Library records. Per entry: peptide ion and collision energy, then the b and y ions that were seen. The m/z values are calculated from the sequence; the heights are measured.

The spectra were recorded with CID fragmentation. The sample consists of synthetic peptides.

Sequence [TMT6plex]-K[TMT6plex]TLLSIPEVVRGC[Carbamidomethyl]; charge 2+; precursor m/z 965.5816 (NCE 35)
392.171	40	y3
465.247	10	y8^2
491.239	60	y4
508.763	10	y9^2
557.884	230	b6^2
565.305	30	y10^2
587.428	440	b1
590.308	380	y5
606.410	20	b7^2
670.931	290	b8^2
672.371	40	y12^2
688.476	220	b2
719.350	40	y6
720.466	200	b9^2
770.000	170	b10^2
801.560	480	b3
816.403	999	y7
848.050	779	b11^2
876.561	350	b12^2
914.644	579	b4
929.487	350	y8
1001.676	579	b5
1016.519	509	y9
1114.760	549	b6
1129.603	340	y10
1211.813	20	b7
1242.688	240	y11
1340.855	290	b8
1343.735	549	y12
1439.924	80	b9
1538.992	70	b10

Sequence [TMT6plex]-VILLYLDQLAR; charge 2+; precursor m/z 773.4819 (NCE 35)
246.156	11	y2
301.666	170	y5^2
329.239	563	b1
359.240	42	y3
442.323	436	b2
487.299	999	y4
496.282	11	y8^2
552.824	11	y9^2
555.407	489	b3
602.326	149	y5
609.366	53	y10^2
668.491	510	b4
715.410	159	y6
831.554	234	b5
878.473	234	y7
944.638	85	b6
991.557	191	y8
1059.665	393	b7
1104.641	149	y9
1187.724	96	b8
1217.725	202	y10
1300.808	21	b9
1371.845	21	b10

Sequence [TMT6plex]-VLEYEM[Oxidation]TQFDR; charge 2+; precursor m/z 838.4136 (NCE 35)
329.239	500	b1
442.323	500	b2
571.365	999	b3
863.471	999	b5
1105.462	500	y8
1347.589	999	y10
1501.708	999	b10

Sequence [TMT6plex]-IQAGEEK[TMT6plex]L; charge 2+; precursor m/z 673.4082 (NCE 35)
343.254	709	b1
471.313	739	b2
489.360	649	y2
542.350	380	b3
599.371	160	b4
607.861	909	b7^2
618.402	529	y3
728.414	490	b5
747.445	120	y4
804.466	759	y5
857.457	579	b6
875.504	849	y6
1003.562	999	y7

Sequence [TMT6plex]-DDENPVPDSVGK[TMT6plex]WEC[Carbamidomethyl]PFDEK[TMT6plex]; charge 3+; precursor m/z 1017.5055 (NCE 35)
345.197	60	b1
376.276	100	y1
460.224	270	b2
505.318	360	y2
512.752	20	y6^2
589.267	140	b3
620.345	40	y3
703.310	360	b4
767.414	40	y4
800.362	160	b5
848.942	50	y9^2
856.449	230	b12^2
864.466	230	y5
877.453	230	y10^2
899.431	480	b6
926.987	60	y11^2
949.488	130	b13^2
970.503	999	y12^2
996.484	70	b7
1024.497	110	y6
1076.543	769	y14^2
1094.025	100	b15^2
1111.510	400	b8
1126.077	30	y15^2
1153.540	100	y7
1174.604	380	y16^2
1198.542	30	b9
1216.086	40	b17^2
1231.625	150	y17^2
1273.599	559	b18^2
1296.146	170	y18^2
1297.611	80	b10
1338.120	60	b19^2
1339.619	130	y8
1353.660	90	y19^2
1354.632	40	b11
1711.890	10	b12
1753.898	20	y10

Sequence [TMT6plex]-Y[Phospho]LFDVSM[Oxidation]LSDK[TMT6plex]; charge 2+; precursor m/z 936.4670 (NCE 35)
376.276	509	y1
473.200	130	b1
491.303	60	y2
578.335	150	y3
586.284	120	b2
691.419	110	y4
733.352	140	b3
838.454	50	y5
848.379	999	b4
925.486	100	y6
947.448	200	b5
1024.555	440	y7
1034.480	40	b6
1139.582	90	y8
1181.515	20	b7
1286.650	90	y9
1294.599	70	b8
1381.631	20	b9
1399.734	80	y10
1496.658	300	b10

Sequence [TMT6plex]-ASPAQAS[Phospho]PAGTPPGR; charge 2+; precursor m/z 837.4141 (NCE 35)
301.207	60	b1
328.180	20	y7^2
329.193	40	y3
376.706	160	y8^2
388.239	130	b2
426.246	360	y4
460.205	10	y9^2
485.292	30	b3
527.294	60	y5
556.329	60	b4
559.753	40	y11^2
584.315	150	y6
595.272	30	y12^2
643.798	40	y13^2
655.352	60	y7
684.388	130	b5
687.314	60	y14^2
752.405	999	y8
755.425	140	b6
919.403	30	y9
922.423	40	b7
990.440	30	y10
1090.513	90	b9
1118.499	20	y11
1147.535	60	b10
1189.536	60	y12
1248.582	40	b11
1286.589	90	y13
1373.621	30	y14
1499.709	60	b14

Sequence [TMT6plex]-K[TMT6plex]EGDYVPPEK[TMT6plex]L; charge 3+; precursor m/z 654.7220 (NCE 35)
358.231	100	y4^2
358.739	90	b2^2
387.250	10	b3^2
406.758	779	y5^2
444.763	689	b4^2
456.292	10	y6^2
489.360	100	y2
526.295	739	b5^2
575.829	969	b6^2
587.428	20	b1
618.402	80	y3
623.848	90	y9^2
715.455	260	y4
716.471	120	b2
737.403	20	b9^2
812.508	999	y5
888.519	30	b4
911.576	40	y6
1051.582	90	b5
1074.640	140	y7
1150.651	340	b6
1246.688	10	y9

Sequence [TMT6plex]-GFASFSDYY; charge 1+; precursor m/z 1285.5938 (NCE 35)
434.260	40	b2
505.297	70	b3
592.329	90	b4
739.398	100	b5
826.430	80	b6
941.457	999	b7
1104.520	440	b8